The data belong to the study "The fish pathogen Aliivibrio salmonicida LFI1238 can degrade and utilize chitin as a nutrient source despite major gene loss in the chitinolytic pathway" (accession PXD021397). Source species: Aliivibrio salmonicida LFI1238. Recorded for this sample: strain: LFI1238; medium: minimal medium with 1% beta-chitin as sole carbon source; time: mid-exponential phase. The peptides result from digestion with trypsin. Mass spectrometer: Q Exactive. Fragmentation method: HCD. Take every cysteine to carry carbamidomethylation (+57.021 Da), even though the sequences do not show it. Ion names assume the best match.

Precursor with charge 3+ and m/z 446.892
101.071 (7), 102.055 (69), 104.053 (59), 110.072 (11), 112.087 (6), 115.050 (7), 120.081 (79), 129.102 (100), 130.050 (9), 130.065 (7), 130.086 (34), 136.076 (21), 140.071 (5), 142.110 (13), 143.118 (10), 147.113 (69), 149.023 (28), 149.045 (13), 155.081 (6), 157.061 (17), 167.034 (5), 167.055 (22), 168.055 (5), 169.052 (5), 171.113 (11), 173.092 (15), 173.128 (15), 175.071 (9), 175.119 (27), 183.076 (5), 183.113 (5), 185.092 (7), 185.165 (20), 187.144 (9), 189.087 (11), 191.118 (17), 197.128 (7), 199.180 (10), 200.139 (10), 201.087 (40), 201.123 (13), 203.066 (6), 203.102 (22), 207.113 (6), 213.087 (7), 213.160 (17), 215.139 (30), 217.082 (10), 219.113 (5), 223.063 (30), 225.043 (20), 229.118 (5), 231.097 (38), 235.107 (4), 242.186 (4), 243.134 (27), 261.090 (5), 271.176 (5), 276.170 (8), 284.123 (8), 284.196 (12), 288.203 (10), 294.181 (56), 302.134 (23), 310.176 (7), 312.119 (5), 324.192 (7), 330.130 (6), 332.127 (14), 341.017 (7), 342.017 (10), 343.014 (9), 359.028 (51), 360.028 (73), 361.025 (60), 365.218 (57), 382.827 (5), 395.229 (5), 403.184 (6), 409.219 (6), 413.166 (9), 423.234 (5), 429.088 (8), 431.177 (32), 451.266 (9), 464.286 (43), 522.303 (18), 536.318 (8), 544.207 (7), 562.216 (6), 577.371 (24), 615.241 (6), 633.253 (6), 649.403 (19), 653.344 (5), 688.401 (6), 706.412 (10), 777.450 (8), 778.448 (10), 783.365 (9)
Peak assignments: immonium E at 102.055, immonium M at 104.053, immonium F at 120.081, y1-H2O at 129.102, y1-NH3 at 130.086, y1 at 147.113, y3++ at 183.113, a2 at 203.102, b2-H2O at 213.087, b2 at 231.097, y2-H2O at 276.170, b3-H2O at 284.123, LVA internal at 284.196, y2 at 294.181, b3 at 302.134, EAE-H2O internal at 312.119, EAE internal at 330.130, AEM internal at 332.127, y3 at 365.218, a4 at 403.184, b4-H2O at 413.166, b4 at 431.177, y4 at 464.286, b5-H2O at 544.207, b5 at 562.216, y5 at 577.371, b6-H2O at 615.241, b6 at 633.253, y6-H2O at 688.401, y6 at 706.412, y7 at 777.450
Best hit: TEAEMAELVAFK, 99%
Modifications: none; Formula: C59H95N13O20S; Calculated mass: 1337.6537 Da; Matched intensity: 47%; Bond coverage: 10 of 11; From protein: Glucose-6-phosphate isomerase (pgi, B6ELK8); Protein positions: 451-462; Protein's organism: Aliivibrio salmonicida; Observed mass: 1337.654 Da; Residues the ladder does not order: T1-E2
Apparently also in the isolation window: LELLTFR/2 at m/z 446.27, with y1 at 175.119, b2 at 243.134, y3 at 423.234, y4 at 536.318, y5 at 649.403, y6 at 778.448